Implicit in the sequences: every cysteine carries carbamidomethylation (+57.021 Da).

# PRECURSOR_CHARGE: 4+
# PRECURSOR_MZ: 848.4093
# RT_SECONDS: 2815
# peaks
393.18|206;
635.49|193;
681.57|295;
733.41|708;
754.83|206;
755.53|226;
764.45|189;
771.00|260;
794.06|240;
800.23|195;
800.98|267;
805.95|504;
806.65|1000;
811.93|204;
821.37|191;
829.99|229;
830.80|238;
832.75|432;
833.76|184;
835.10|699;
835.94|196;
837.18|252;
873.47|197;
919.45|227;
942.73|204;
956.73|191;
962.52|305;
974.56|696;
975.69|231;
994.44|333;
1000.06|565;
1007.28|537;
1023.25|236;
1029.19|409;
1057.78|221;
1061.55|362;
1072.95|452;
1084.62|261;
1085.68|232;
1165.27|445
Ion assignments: [(393.18, "y3"), (635.49, "y5"), (764.45, "y6"), (974.56, "y8"), (1061.55, "y9"), (681.57, "b13 2+"), (754.83, "b14 2+"), (811.93, "b15 2+"), (942.73, "b17 2+"), (1007.28, "b18 2+"), (1057.78, "b19 2+"), (1165.27, "b21 2+"), (919.45, "b25 3+"), (962.52, "b26 3+"), (1000.06, "b27 3+"), (1029.19, "b28 3+"), (1072.95, "b29 3+"), (975.69, "y8 isotope")]
Proposed peptide: VRENLVANHASAVFNTCETTNSPIEELSMR at M+1 (0.70); or VRENLVANHASAVFN(deam)TCETTNSPIEELSMR (0.05)

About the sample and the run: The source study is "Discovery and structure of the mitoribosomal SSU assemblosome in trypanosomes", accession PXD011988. The sample was obtained from Trypanosoma brucei brucei TREU927. Proteolysis: trypsin. Instrument = LTQ Orbitrap Elite. Fragments were measured at unit resolution, so match them within 0.5 m/z.